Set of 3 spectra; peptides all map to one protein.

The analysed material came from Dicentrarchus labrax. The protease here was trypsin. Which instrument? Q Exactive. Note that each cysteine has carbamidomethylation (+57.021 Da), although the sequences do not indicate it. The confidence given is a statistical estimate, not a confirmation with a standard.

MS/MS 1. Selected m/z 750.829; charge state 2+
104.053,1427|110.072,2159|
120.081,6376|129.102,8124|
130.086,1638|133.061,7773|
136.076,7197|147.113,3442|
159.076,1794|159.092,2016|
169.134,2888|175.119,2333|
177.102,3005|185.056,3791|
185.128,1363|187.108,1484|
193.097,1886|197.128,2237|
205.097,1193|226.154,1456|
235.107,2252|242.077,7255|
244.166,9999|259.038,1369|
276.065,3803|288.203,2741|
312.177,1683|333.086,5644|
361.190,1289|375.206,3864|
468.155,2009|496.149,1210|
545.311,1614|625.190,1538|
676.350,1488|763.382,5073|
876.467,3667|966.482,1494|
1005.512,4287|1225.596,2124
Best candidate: DCGYEISMGLMPK 99%
Matched peaks: imm(M) (104.053), y1-H2O (129.102), y1-NH3 (130.086), imm(Y) (136.076), y1 (147.113), y2-H2O (226.154), y2 (244.166), b2 (276.065), b3 (333.086), y3 (375.206), a4 (468.155), b4 (496.149), y5 (545.311), b5 (625.190), y6 (676.350), y7 (763.382), y8 (876.467), y9 (1005.512), y11 (1225.596)

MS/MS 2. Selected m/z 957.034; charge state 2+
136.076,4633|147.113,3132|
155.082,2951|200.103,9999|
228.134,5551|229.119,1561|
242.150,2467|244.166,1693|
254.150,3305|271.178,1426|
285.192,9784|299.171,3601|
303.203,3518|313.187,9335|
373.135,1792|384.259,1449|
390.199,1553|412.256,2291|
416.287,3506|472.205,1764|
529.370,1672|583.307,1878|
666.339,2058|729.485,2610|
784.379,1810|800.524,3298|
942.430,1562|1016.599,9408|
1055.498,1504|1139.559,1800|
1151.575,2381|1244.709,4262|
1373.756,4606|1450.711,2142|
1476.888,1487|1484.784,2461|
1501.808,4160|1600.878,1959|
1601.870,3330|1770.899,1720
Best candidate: AGAIVQEDISEASLIIGVK 99%
Matched peaks: y1 (147.113), b3 (200.103), internal VQ (228.134), internal DI (229.119), internal GAI (242.150), y3-H2O (285.192), y3 (303.203), b4 (313.187), internal QED (373.135), a5 (384.259), b5 (412.256), y4 (416.287), internal VQED (472.205), y5 (529.370), y7 (729.485), b8 (784.379), y8 (800.524), y10 (1016.599), y12 (1244.709), y13 (1373.756), y14-NH3 (1484.784), y14 (1501.808), y15 (1600.878), y15 iso1 (1601.870)

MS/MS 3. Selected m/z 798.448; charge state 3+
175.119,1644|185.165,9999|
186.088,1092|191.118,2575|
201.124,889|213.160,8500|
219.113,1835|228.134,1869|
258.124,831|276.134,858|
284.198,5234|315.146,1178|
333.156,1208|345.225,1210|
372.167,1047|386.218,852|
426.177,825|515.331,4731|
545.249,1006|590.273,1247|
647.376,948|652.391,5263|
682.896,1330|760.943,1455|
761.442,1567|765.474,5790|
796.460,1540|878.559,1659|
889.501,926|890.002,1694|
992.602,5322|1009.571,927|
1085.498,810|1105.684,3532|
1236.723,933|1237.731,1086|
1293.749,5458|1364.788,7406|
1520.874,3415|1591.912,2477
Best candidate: IVAFGQWAGVAGMINILHGLGLR 99%
Matched peaks: y1 (175.119), a2 (185.165), internal GQ (186.088), internal AF-CO (191.118), b2 (213.160), internal AF (219.113), internal IN (228.134), internal WA (258.124), internal AFG (276.134), b3 (284.198), internal QW (315.146), internal FGQ (333.156), y3 (345.225), internal GQW (372.167), y5 (515.331), y12++ (647.376), y6 (652.391), y13++ (682.896), y15++ (760.943), y15++ iso1 (761.442), y7 (765.474), y16++ (796.460), y8 (878.559), y17++ (889.501), y17++ iso1 (890.002), y9 (992.602), y10 (1105.684), y11 (1236.723), y11 iso1 (1237.731), y12 (1293.749), y13 (1364.788), y15 (1520.874), y16 (1591.912)

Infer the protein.
Alpha-aminoadipic semialdehyde synthase, mitochondrial (aass, A0A8C4F600).

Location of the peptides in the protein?
AGAIVQEDISEASLIIGVK (117-135), IVAFGQWAGVAGMINILHGLGLR (189-211), DCGYEISMGLMPK (242-254).

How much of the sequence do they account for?
Coverage = 55/962 residues = 6%.